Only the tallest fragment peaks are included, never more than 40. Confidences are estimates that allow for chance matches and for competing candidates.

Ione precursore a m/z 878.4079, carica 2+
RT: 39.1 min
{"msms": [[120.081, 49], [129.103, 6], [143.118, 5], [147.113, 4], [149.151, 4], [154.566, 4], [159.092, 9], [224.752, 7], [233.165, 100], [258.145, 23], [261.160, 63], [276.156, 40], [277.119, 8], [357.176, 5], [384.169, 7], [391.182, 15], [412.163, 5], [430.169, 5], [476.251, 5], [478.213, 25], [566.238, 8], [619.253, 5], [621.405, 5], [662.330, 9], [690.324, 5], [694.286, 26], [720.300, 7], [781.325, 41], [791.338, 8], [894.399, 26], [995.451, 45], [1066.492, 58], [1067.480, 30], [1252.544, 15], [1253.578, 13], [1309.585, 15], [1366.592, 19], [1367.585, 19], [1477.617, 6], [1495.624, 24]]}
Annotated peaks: 233.165 a2; 261.160 b2; 1066.492 y10; 120.081 immonium F; 995.451 y9; 781.325 y7; 276.156 y2; 894.399 y8; 694.286 y6; 478.213 y4; 258.145 y2-H2O; 1367.585 y13 M+1; 1366.592 y13; 1252.544 y11; 391.182 y3; 1309.585 y12; 662.330 a6; 159.092 immonium W; 277.119 internal FE; 129.103 y1-H2O; 1477.617 y14-H2O; 690.324 b6; 430.169 internal EGGW; 147.113 y1
Matches:
* LFEGGWATLSSESN[Deamidated]EK - 99%
Chemical formula: C77H114N18O29; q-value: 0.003; Protein: Troponin T (TNT, Q9XZ71); Location: 280-295; Organism: Periplaneta americana

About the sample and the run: Sample organism: Periplaneta americana. Sample details: material: brain tissue; treatment: commercial pesticide (Laxman Rekha). Proteins were digested with trypsin. Acquired on Q Exactive with HCD.